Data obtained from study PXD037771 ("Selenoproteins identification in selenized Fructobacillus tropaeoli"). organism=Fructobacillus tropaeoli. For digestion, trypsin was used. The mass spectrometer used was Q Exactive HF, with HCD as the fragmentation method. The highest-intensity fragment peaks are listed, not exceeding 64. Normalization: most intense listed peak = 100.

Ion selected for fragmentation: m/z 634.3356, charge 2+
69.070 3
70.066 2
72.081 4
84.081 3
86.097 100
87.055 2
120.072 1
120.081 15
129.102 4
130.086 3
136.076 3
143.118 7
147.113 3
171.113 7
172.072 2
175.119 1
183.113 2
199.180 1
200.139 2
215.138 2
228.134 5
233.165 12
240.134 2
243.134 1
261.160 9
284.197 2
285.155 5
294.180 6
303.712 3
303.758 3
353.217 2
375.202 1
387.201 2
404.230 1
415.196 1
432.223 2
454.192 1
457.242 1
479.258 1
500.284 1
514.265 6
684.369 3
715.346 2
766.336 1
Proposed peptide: LGINGEGIGYFK
Probability: 0.99
Also possible: none in contention
Calculated monoisotopic mass: 1266.6608 Da | Intensity explained: 75% | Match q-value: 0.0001
Fragment annotation:
ion	m/z
y1	147.113
y2	294.180
y3	457.242
y4	514.265
y6	684.369
b2	171.113
b3	284.197
y1-H2O	129.102
y1-NH3	130.086
a2	143.118
int. NG	172.072
int. IN-CO	200.139
int. IN	228.134
int. GIN	285.155
K-NH3 immonium	84.081
L/I immonium	86.097
N immonium	87.055
F immonium	120.081
Y immonium	136.076